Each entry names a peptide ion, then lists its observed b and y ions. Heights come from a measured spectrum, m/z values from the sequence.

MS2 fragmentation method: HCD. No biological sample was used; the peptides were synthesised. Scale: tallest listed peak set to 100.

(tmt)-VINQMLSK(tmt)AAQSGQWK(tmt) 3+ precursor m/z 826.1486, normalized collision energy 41
329.239  73 [b1]
376.276  100 [y1]
442.323  26 [b2]
556.366  20 [b3]
562.355  42 [y2]
684.424  32 [b4]
686.923  11 [b8^2]
690.414  5 [y3]
722.442  15 [b9^2]
731.433  4 [y9^2]
747.435  16 [y4]
757.960  9 [b10^2]
815.465  24 [b5]
821.989  6 [b11^2]
831.491  6 [y11^2]
834.467  25 [y5]
897.011  5 [y12^2]
928.549  13 [b6]
958.045  4 [b14^2]
962.526  9 [y6]
1015.581  10 [b7]
1018.062  4 [y14^2]
1033.563  19 [y7]
1074.604  7 [y15^2]
1104.600  19 [y8]

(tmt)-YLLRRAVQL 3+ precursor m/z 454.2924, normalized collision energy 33
132.102  72 [y1]
260.160  12 [y2]
371.738  4 [y6^2]
388.255  20 [b4^2]
393.234  48 [b1]
428.280  8 [y7^2]
466.306  20 [b5^2]
484.822  12 [y8^2]
501.824  12 [b6^2]
506.318  52 [b2]
551.358  100 [b7^2]
586.367  12 [y5]
615.388  12 [b8^2]
619.402  4 [b3]

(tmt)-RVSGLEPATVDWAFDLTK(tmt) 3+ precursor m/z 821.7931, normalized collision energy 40
193.639  1 [b1^2]
286.690  1 [b3^2]
315.200  7 [b4^2]
371.742  10 [b5^2]
376.276  76 [y1]
386.271  13 [b1]
436.264  64 [b6^2]
477.323  86 [y2]
484.790  71 [b7^2]
520.309  49 [b8^2]
570.832  34 [b9^2]
590.407  75 [y3]
620.367  8 [b10^2]
629.393  9 [b4]
677.880  100 [b11^2]
705.434  50 [y4]
712.885  1 [y10^2]
742.477  14 [b5]
770.920  3 [b12^2]
806.438  2 [b13^2]
852.503  44 [y5]
871.520  61 [b6]
923.540  25 [y6]
937.486  2 [b15^2]
968.573  2 [b7]
1039.610  11 [b8]
1109.619  7 [y7]
1140.657  7 [b9]
1224.646  5 [y8]
1239.726  2 [b10]
1323.715  1 [y9]
1354.753  34 [b11]

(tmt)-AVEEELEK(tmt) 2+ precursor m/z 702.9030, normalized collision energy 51
301.207  100 [b1]
376.276  19 [y1]
400.276  33 [b2]
505.318  7 [y2]
529.318  38 [b3]
618.402  4 [y3]
658.361  26 [b4]
747.445  1 [y4]
787.404  13 [b5]
900.488  1 [b6]

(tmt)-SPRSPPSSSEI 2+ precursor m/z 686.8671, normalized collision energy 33
132.102  3 [y1]
261.145  3 [y2]
317.202  22 [b1]
348.177  3 [y3]
426.250  2 [b6^2]
469.766  4 [b7^2]
513.282  7 [b8^2]
556.799  17 [b9^2]
570.356  8 [b3]
619.293  5 [y6]
621.320  100 [b10^2]
657.388  15 [b4]
716.346  37 [y7]
803.378  3 [y8]
938.526  2 [b7]
1025.558  2 [b8]
1056.532  18 [y10]
1112.590  3 [b9]
1241.632  3 [b10]

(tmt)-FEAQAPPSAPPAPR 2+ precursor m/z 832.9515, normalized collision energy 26
175.119  3 [y1]
272.172  7 [y2]
377.239  15 [b1]
440.262  2 [y4]
445.248  2 [y9^2]
506.281  30 [b2]
537.314  33 [y5]
577.318  18 [b3]
608.352  5 [y6]
695.383  1 [y7]
705.377  40 [b4]
776.414  91 [b5]
792.436  9 [y8]
873.467  5 [b6]
889.489  100 [y9]
960.526  26 [y10]
1057.552  6 [b8]
1088.585  14 [y11]
1128.589  26 [b9]
1159.622  21 [y12]
1288.664  14 [y13]
1490.784  2 [b13]